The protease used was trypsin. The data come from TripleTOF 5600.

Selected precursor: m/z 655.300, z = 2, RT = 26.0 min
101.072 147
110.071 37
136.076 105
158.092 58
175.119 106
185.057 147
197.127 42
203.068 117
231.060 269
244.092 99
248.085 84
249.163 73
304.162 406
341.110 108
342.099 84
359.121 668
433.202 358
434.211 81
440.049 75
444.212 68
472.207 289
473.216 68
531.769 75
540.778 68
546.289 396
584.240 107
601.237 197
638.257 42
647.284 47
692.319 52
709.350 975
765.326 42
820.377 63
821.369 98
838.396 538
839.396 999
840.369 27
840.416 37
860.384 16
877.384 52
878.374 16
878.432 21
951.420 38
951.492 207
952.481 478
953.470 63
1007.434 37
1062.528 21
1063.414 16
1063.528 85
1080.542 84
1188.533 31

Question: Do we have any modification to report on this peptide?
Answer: Nope.

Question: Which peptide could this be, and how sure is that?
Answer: DDQLEYLEER
Certainty: 0.99
Competing matches: none close

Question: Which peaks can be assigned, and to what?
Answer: 175.119 y1 | 304.162 y2 | 433.202 y3 | 546.289 y4 | 709.350 y5 | 838.396 y6 | 951.492 y7 | 231.060 b2 | 359.121 b3 | 472.207 b4 | 601.237 b5 | 877.384 b7 | 158.092 y1-NH3 | 692.319 y5-NH3 | 820.377 y6-H2O | 821.369 y6-NH3 | 1062.528 y8-NH3 | 341.110 b3-H2O | 342.099 b3-NH3 | 860.384 b7-NH3 | 203.068 a2 | 444.212 a4 | 244.092 int. DQ | 101.072 Q immonium | 136.076 Y immonium

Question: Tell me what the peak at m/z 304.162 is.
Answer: That peak, m/z 304.162, is y2: the last 2 residues (ER), charge 1+.

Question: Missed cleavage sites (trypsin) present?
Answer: None present.